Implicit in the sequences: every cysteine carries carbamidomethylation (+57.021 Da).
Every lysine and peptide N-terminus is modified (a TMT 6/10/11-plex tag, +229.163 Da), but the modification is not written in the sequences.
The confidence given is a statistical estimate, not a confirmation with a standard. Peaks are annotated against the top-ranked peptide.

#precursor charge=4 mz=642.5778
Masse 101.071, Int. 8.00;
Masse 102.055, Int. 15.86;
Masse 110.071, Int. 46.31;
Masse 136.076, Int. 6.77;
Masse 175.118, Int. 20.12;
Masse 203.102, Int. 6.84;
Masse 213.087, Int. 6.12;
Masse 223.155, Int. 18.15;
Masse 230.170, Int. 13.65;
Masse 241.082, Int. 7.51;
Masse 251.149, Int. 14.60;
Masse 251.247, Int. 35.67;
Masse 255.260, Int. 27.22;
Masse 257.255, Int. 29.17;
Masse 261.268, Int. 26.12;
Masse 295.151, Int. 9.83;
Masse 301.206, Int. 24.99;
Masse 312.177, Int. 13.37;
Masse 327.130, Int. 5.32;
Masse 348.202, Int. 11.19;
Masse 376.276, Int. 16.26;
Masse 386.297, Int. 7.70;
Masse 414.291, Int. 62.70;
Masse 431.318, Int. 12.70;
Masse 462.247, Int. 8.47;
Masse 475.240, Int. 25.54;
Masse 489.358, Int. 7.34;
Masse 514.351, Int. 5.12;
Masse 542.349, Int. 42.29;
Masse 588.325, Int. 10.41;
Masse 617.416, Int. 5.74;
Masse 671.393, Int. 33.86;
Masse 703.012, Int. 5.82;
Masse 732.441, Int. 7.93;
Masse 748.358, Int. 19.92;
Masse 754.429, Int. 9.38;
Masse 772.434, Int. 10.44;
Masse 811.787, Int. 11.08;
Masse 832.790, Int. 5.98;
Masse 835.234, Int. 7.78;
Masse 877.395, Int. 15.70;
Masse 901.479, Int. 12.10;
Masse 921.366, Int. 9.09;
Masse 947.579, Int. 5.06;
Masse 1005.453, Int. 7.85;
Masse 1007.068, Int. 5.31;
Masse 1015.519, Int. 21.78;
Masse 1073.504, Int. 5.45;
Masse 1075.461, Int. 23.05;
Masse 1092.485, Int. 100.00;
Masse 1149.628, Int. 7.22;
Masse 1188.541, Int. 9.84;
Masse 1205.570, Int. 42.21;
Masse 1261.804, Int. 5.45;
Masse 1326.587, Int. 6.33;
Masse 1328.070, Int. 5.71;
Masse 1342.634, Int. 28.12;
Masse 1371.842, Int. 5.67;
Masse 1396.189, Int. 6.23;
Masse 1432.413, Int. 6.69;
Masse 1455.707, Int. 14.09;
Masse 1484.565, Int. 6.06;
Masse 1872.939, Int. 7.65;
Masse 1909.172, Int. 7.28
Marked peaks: 175.118 (y(1)), 312.177 (y(2)), 475.240 (y(3)), 588.325 (y(4)), 748.358 (y(5)), 877.395 (y(6)), 1005.453 (y(7)), 1092.485 (y(8)), 1205.570 (y(9)), 1342.634 (y(10)), 1455.707 (y(11)), 301.206 (b(1)), 414.291 (b(2)), 542.349 (b(3)), 671.393 (b(4)), 772.434 (b(5)), 901.479 (b(6)), 1015.519 (b(7)), 295.151 (y(2)-NH3), 1075.461 (y(8)-NH3), 1188.541 (y(9)-NH3), 754.429 (b(5)-H2O), 386.297 (a(2)), 514.351 (a(3)), 223.155 (int LH-CO), 251.149 (int LH), 348.202 (int PLH), 462.247 (int NPLH), 101.071 (imm(Q)), 102.055 (imm(E)), 110.071 (imm(H)), 136.076 (imm(Y)), 230.170 (cleaved tag)
Best hit: ALQETENPLHISQECLYHR
Match confidence: 99%
Monoisotopic mass: 2566.2801 Da
Error: +0.8 ppm
Share of listed intensity explained: 69%
Bond coverage: 18 of 18
Measured neutral mass: 2566.282 Da
Order taken from the database: none

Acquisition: The sample analysed here came from Mytilus galloprovincialis. Conditions of this sample: run type: fraction series; material: gills; mixed conditions: control, solvent control (acetone) and TDCPP 10 µg/L at 7 and 28 days; extract: high pH reversed-phase peptide fraction; fraction: fraction 7. Proteins were cut into peptides with trypsin. Analysis was carried out on LTQ Orbitrap Elite.